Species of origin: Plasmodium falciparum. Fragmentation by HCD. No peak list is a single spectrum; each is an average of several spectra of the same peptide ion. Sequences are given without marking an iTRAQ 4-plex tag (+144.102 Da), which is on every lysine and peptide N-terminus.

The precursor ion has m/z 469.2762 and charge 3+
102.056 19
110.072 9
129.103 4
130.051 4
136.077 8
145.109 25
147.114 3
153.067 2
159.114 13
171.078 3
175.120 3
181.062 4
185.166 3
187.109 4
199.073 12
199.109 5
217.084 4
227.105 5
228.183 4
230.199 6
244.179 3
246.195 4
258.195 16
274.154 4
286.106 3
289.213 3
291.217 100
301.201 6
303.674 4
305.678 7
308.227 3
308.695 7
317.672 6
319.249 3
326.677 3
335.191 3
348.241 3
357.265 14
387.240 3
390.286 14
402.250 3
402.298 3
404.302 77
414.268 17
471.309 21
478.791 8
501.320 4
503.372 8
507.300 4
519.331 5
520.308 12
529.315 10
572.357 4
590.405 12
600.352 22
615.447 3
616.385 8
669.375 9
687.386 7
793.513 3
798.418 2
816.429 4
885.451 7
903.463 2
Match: LVNESESVIK
Conf.: confident, 99%
Mods: only the fixed ones
Molecular formula: C56[13C]6H108N14[15N]2O20
Share of listed intensity explained: 65%
Cleavages seen: 9 of 9
Residues whose order the peaks leave open: none
Ions assigned: 102.056 -> immonium E, 145.109 -> cleaved tag, 159.114 -> internal SV-CO, 187.109 -> internal SV, 199.073 -> internal ES-H2O, 217.084 -> internal ES, 230.199 -> a1+, 258.195 -> b1+, 291.217 -> y1+, 357.265 -> b2+, 404.302 -> y2+, 471.309 -> b3+, 503.372 -> y3+, 572.357 -> a4+, 590.405 -> y4+, 600.352 -> b4+, 669.375 -> b5-H2O+, 687.386 -> b5+, 798.418 -> b6-H2O+, 816.429 -> b6+, 885.451 -> b7-H2O+, 903.463 -> b7+